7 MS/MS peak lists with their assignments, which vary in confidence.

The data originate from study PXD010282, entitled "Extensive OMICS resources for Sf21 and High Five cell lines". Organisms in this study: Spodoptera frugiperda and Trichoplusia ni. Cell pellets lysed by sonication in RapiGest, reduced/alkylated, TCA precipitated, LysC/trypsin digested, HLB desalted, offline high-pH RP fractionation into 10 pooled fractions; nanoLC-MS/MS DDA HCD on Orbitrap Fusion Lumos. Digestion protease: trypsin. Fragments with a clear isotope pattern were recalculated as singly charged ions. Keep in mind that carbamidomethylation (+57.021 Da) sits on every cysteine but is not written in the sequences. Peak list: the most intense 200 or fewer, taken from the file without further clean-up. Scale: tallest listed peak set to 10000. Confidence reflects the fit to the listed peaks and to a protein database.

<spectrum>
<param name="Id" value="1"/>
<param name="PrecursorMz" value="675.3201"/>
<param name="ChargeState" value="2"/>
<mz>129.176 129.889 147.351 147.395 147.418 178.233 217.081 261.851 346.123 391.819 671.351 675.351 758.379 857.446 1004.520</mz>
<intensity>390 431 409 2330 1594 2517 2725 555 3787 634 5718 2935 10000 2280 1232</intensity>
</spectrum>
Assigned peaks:
671.351  y6
758.379  y7 +S
857.446  y8 +V
1004.520  y9 +F
217.081  b2 +SE
346.123  b3 +E
Best hit: SEEFVSPSPNTR
Confidence: high

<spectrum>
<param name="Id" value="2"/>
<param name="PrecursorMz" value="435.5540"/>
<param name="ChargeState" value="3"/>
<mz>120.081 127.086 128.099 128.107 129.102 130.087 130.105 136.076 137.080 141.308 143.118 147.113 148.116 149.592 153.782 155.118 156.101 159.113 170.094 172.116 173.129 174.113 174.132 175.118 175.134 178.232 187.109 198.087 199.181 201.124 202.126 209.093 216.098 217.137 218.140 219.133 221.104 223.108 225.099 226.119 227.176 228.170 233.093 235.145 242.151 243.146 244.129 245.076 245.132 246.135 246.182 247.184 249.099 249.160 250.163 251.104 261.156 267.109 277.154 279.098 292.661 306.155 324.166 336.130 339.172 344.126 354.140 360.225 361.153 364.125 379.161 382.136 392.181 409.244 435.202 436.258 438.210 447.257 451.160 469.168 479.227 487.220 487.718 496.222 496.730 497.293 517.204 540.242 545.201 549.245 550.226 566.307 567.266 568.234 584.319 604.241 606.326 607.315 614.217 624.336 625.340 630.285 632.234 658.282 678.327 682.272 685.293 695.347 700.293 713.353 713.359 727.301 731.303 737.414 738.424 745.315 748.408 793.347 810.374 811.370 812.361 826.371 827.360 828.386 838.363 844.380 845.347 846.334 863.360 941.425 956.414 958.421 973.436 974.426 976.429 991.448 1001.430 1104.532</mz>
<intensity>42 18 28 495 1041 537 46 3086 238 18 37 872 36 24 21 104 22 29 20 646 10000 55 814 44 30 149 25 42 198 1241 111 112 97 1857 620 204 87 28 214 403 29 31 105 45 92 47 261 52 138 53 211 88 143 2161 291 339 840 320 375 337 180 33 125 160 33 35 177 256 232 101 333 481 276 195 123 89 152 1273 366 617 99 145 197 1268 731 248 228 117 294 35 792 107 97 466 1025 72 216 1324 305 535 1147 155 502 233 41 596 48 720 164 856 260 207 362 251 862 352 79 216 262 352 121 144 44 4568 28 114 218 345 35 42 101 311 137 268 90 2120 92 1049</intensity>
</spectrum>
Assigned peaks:
147.113  y1 +K
261.156  y2 +N
360.225  y3 +V
447.257  y4 +S
584.319  y5 +H
292.661  y5++
713.359  y6 +E
828.386  y7 +D
991.448  y8 +Y
1104.532  y9 +L
201.124  b2 +SI
129.102  y1-H2O
130.087  y1-NH3
243.146  y2-H2O
244.129  y2-NH3
566.307  y5-H2O
695.347  y6-H2O
810.374  y7-H2O
973.436  y8-H2O
974.426  y8-NH3
487.220  y8-H2O++
487.718  y8-NH3++
173.129  a2
159.113  internal-SV-CO
187.109  internal-SV
199.181  internal-IL-CO
225.099  internal-HS
227.176  internal-IL
245.076  internal-DE
249.099  internal-EH-H2O
249.160  internal-LY-CO
251.104  internal-YD-CO
267.109  internal-EH
277.154  internal-LY
279.098  internal-YD
306.155  internal-HSV-H2O
324.166  internal-HSV
336.130  internal-EHS-H2O
354.140  internal-EHS
364.125  internal-DEH-H2O
382.136  internal-DEH
392.181  internal-LYD
438.210  internal-HSVN
469.168  internal-DEHS
545.201  internal-YDEH
136.076  Imm-Y
130.105  y1-H2O iso1
137.080  Imm-Y iso1
148.116  y1 iso1
174.132  a2 iso1
175.134  a2 iso2
202.126  b2 iso1
250.163  internal-LY-CO iso1
Best hit: SILYDEHSVNK
Confidence: very high

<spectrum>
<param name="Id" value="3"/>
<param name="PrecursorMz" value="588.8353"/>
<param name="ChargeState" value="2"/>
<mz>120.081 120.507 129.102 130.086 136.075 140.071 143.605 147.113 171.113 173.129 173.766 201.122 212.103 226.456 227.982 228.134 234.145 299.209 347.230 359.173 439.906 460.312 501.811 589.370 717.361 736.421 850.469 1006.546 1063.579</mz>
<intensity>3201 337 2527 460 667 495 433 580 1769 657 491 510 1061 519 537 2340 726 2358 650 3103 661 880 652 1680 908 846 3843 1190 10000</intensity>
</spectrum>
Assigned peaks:
147.113  y1 +K
234.145  y2 +S
347.230  y3 +L
460.312  y4 +I
736.421  y6 +FE
850.469  y7 +N
1006.546  y9 +GV
1063.579  y10 +G
171.113  b2 +IG
228.134  b3 +G
717.361  b7
129.102  y1-H2O
130.086  y1-NH3
173.129  internal-LS-CO
201.122  internal-LS
120.081  Imm-F
Best hit: IGGVNFEILSK
Confidence: very high

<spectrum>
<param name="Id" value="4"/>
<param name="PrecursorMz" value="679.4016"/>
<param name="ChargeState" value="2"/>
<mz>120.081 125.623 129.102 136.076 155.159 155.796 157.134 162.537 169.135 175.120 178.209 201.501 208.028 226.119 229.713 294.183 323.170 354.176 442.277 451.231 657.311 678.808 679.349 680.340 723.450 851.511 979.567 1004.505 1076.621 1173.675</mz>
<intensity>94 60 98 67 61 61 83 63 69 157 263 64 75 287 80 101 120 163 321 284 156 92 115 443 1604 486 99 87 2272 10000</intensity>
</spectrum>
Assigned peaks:
175.120  y1 +R
442.277  y4 +PLG
723.450  y7 +PAL
851.511  y8 +Q
979.567  y9 +Q
1076.621  y10 +P
1173.675  y11 +P
157.134  a2
226.119  internal-PQ
323.170  internal-PPQ
354.176  internal-PQQ
451.231  internal-PPQQ
Best hit: ALPPQQPALPLGR
Confidence: very high

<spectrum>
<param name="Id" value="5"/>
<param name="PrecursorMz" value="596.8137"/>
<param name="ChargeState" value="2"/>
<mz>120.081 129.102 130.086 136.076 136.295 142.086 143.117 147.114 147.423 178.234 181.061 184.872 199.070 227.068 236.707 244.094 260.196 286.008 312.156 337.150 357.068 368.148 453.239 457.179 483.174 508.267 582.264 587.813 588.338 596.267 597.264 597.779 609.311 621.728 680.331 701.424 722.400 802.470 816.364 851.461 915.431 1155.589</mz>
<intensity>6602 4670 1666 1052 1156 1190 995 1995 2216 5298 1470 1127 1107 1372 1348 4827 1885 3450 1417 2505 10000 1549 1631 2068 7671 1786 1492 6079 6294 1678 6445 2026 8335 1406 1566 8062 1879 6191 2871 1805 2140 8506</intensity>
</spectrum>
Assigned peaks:
147.114  y1 +K
260.196  y2 +I
588.338  y5 +NDV
701.424  y6 +I
802.470  y7 +T
244.094  b2 +QD
129.102  y1-H2O
130.086  y1-NH3
227.068  b2-NH3
816.364  b7-H2O
915.431  b8-H2O
587.813  prec-H2O++
120.081  Imm-F
Best hit: QDFTINDVIK
Confidence: very high

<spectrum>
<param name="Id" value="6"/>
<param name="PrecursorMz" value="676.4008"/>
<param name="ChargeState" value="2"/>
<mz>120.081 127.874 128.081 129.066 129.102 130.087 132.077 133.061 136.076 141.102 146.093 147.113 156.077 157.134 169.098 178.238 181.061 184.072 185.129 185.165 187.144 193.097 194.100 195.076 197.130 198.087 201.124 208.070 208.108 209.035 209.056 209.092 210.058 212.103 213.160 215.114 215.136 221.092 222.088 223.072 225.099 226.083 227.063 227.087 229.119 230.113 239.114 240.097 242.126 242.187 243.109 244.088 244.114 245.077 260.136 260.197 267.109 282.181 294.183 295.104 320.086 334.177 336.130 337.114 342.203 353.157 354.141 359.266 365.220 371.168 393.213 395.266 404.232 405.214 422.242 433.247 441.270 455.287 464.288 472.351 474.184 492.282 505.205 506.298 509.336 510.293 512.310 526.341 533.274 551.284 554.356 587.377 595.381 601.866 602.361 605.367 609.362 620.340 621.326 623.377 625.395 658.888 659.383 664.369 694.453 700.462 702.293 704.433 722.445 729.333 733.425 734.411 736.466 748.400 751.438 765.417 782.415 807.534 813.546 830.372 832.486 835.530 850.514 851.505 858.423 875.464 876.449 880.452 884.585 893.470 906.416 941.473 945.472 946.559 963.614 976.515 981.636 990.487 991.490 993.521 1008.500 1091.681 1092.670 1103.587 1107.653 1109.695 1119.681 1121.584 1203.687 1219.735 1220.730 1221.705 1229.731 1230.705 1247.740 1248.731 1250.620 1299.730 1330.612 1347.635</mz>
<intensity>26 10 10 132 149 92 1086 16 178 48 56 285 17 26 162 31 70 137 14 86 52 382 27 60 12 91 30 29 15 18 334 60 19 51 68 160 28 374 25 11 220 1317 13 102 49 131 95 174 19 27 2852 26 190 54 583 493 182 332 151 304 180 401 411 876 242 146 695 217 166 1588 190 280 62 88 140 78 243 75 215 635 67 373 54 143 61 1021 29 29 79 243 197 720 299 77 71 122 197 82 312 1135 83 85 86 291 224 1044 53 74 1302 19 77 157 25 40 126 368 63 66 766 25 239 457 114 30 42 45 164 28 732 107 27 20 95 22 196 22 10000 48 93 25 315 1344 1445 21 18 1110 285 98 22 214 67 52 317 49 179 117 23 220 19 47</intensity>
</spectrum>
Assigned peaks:
147.113  y1 +K
260.197  y2 +L
359.266  y3 +V
472.351  y4 +L
587.377  y5 +D
700.462  y6 +L
813.546  y7 +L
884.585  y8 +A
981.636  y9 +P
1109.695  y10 +Q
243.109  b2 +NQ
371.168  b3 +Q
880.452  b8
129.102  y1-H2O
130.087  y1-NH3
242.187  y2-H2O
1091.681  y10-H2O
1092.670  y10-NH3
1219.735  y11-H2O
225.099  b2-H2O
226.083  b2-NH3
353.157  b3-H2O
354.141  b3-NH3
748.400  b7-NH3
976.515  b9-NH3
215.114  a2
141.102  internal-PA-CO
157.134  internal-AL-CO
169.098  internal-PA
185.129  internal-AL
185.165  internal-LV-CO
201.124  internal-LD-CO
213.160  internal-LV
229.119  internal-LD
282.181  internal-PAL
342.203  internal-LLD
395.266  internal-PALL
441.270  internal-LDLV
455.287  internal-LLDL
510.293  internal-PALLD
623.377  internal-PALLDL
227.087  b2-NH3 iso1
244.114  b2 iso1
1220.730  y11-H2O iso1
Best hit: NQQPALLDLVLK
Confidence: very high

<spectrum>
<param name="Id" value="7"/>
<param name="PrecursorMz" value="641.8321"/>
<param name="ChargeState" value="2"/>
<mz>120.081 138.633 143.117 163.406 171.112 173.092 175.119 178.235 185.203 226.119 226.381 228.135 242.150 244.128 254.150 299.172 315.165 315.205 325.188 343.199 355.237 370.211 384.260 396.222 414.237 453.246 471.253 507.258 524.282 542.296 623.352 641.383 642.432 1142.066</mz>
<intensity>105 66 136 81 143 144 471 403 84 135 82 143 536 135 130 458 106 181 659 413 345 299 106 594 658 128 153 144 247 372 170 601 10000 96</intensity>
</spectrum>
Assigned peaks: no assignments
Best hit: unassigned